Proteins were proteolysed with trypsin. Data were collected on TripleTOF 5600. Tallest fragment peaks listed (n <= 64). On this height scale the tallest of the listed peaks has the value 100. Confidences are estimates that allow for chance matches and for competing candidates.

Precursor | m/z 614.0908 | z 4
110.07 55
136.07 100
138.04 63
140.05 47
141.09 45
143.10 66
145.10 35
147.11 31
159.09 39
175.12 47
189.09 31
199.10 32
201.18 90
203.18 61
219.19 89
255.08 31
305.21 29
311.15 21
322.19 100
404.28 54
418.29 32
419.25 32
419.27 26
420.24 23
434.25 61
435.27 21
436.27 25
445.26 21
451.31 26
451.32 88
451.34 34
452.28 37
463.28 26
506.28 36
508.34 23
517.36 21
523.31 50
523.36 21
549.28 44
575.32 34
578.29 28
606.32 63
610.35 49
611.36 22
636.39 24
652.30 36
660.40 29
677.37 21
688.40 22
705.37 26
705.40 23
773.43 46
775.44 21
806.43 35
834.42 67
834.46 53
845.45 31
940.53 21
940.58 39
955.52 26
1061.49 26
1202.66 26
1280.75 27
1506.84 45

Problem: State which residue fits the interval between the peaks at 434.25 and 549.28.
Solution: The spacing comes out at 115.03. That corresponds to aspartate (D), residue mass 115.03.

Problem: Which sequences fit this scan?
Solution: [+304.2054]-EDGVEIPEALRPFMGGK[+304.2054]
Certainty: 99%
Not ruled out: -

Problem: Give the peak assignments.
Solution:
- 305.21: intact tag
- 434.25: b1
- 451.32: y1
- 508.34: y2
- 549.28: b2
- 705.37: b4
- 705.40: y10^2
- 834.42: b5
- 940.53: y6
- 1280.75: y9
- 1506.84: y11

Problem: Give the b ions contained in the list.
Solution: b1, b2, b4 and b5.

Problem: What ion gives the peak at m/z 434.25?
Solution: At m/z 434.25: b1, corresponding to the first residue (E), charge 1+.

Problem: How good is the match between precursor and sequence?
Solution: Computed m/z 614.0884, giving +3.9 ppm error.